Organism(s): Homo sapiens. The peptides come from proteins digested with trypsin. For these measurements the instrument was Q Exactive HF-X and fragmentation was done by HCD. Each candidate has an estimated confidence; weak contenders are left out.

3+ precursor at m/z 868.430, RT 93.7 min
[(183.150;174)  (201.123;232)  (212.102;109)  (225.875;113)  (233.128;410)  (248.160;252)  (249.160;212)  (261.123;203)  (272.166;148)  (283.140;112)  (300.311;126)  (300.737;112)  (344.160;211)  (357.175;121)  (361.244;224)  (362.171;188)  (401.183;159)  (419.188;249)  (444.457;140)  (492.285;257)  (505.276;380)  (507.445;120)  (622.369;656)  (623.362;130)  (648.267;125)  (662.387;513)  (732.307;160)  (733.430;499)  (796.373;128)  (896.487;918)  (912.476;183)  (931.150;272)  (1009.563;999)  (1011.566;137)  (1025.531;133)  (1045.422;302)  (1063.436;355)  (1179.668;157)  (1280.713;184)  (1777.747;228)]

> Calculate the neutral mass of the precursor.
Take the m/z, subtract 1.00728, multiply what remains by 3, and you get 2602.268 Da.

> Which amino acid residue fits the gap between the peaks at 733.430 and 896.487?
With a residue mass of 163.063, tyrosine (Y) matches the gap of 163.057.

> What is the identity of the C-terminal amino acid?
Lysine, symbol K.

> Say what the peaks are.
248.160  y2 +TK
361.244  y3 +L
492.285  y4 +M
662.387  y6 +GI
733.430  y7 +A
896.487  y8 +Y
1009.563  y9 +L
1179.668  y11 +GI
1280.713  y12 +T
201.123  b2 +TV
648.267  b6
1063.436  b10
1045.422  b10-H2O
233.128  internal-PY-CO
261.123  internal-PY
344.160  internal-TPY-H2O
362.171  internal-TPY
419.188  internal-GTPY

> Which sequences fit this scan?
TVDGM(ox)QQEGTPYTGILYAGIMLTK (confident)